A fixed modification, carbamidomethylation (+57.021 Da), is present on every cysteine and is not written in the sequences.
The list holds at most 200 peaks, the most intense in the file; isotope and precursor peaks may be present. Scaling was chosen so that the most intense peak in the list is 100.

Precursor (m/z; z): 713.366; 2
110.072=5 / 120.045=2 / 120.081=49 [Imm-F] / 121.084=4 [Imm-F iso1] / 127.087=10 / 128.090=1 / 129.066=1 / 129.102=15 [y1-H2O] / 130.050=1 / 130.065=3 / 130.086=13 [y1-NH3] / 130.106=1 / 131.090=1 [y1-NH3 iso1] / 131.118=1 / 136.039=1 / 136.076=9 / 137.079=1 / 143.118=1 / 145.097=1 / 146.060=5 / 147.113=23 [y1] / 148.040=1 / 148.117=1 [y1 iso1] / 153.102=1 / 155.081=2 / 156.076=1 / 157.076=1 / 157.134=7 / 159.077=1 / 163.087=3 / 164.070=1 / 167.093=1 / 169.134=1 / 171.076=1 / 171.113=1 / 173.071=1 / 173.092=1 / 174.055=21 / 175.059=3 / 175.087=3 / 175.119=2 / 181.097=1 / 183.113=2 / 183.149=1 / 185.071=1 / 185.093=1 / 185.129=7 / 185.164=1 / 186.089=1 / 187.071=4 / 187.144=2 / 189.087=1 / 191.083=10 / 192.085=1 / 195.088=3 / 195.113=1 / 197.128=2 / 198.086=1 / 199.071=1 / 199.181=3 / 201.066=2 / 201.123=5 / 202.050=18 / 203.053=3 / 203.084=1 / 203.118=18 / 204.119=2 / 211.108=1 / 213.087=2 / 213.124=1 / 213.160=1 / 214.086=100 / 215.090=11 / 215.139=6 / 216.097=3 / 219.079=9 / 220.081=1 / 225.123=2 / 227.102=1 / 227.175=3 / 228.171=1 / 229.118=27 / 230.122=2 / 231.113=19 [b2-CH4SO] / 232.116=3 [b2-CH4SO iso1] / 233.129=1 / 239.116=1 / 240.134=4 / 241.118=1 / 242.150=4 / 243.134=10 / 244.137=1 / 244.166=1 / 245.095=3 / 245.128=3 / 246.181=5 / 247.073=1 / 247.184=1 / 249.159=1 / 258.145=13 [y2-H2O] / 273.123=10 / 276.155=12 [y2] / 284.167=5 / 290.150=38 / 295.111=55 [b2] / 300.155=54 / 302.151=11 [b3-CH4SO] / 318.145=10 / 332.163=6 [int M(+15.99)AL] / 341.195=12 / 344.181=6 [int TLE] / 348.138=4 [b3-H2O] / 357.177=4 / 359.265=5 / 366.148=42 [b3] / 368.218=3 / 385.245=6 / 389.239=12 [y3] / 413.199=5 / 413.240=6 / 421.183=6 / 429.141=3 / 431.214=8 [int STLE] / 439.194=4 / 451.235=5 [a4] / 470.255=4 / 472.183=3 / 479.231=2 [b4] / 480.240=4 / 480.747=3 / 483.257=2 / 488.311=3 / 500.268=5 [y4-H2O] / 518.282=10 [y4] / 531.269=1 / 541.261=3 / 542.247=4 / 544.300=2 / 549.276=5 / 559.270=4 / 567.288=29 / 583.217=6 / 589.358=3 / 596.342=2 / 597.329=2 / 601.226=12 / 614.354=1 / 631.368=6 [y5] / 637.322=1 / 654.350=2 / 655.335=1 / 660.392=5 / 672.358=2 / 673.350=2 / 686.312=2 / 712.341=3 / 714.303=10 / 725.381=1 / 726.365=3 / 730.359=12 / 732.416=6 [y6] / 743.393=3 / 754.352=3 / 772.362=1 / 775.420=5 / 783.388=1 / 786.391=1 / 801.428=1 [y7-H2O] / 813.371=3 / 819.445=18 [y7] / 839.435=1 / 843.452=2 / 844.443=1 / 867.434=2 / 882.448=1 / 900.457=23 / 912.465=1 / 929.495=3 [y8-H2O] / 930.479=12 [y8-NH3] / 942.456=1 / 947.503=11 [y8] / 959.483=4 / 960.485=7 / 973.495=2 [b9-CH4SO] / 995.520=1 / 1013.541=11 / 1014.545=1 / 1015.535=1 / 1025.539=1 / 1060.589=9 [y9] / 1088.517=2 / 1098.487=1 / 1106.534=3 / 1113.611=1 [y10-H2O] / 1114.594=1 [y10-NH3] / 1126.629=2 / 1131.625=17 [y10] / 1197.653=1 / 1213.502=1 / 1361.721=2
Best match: FM(+15.99)ALQSTLEIEK, probability 99%
Monoisotopic mass: 1424.7221 Da; Intensity explained: 34%; Backbone bonds with an ion: 10 of 11; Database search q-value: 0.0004; Measured neutral mass: 1424.717 Da; Order taken from the database: F1-M2

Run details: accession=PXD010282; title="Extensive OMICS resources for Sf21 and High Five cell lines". Species in the dataset: Spodoptera frugiperda and Trichoplusia ni. Experimental condition: strain: Sf21; material: cells; extract: tryptic peptides, high pH reversed-phase prefractionated; method: MaxQuant Andromeda peak list, HCD FTMS. The protease used was trypsin. Where isotope peaks gave a fragment's charge, it was converted to its singly charged m/z.